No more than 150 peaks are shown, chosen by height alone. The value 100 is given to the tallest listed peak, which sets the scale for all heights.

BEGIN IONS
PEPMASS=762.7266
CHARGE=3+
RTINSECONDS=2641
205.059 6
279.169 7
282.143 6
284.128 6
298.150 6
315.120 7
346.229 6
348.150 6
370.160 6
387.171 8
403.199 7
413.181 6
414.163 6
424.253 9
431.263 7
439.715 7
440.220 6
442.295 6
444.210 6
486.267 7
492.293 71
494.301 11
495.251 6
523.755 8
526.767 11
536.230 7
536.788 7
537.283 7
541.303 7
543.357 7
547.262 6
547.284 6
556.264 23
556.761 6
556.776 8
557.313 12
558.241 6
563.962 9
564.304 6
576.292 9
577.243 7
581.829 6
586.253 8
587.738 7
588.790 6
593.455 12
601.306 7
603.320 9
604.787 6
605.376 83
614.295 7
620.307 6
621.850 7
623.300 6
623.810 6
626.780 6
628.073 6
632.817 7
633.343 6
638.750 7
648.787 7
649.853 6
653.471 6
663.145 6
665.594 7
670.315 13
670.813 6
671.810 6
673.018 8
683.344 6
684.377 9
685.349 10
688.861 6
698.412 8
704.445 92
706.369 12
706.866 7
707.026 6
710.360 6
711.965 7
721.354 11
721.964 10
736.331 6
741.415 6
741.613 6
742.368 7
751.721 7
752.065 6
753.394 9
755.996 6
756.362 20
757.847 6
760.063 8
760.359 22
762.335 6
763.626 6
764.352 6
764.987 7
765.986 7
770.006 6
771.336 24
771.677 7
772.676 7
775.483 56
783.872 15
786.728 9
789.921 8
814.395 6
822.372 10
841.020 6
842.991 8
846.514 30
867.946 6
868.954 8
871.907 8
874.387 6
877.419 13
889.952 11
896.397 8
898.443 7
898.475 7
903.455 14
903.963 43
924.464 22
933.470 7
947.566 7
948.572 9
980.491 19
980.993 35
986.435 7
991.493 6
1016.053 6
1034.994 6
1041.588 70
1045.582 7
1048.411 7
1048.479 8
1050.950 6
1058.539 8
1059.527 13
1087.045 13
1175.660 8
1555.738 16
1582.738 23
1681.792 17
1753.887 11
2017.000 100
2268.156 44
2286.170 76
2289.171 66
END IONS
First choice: LGVGPSSSHTMGPMTAAVLFIGR
Assignment confidence: secure, 99%
Chemical formula: C100H164N28O29S2
Theoretical neutral mass: 2285.1660 Da
Intensity explained: 39%
Protein: L-serine dehydratase (CCNA_03206, A0A0H3CB11)
Position in protein: 11-33
Measured neutral mass: 2285.158 Da
Assigned peaks: y20 2017.00, y6 704.45, y5 605.38, p 2286.17, y4 492.29, y7 775.48, y19^2 13C 980.99, y8 846.51, b12^2 556.26, b17 1582.74, y19^2 980.49, b18 1681.79, b14^2 670.32, y22^2 1087.05, b8 685.35, b5 424.25, y21^2 1058.54, internal-TMGP 387.17, y11 1175.66, y9 947.57, internal-AVLF 431.26, b14^2 13C 670.81, b13^2 604.79, b12-H2O^2 547.26, b12^2 13C 556.76, internal-SSHT 413.18

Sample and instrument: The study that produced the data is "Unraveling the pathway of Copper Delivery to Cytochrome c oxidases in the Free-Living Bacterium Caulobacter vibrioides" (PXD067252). Sample origin: Caulobacter vibrioides NA1000. Experimental condition: strain: NA1000; material: whole cells. Proteins were subjected to digestion with trypsin. The instrument used was timsTOF Pro.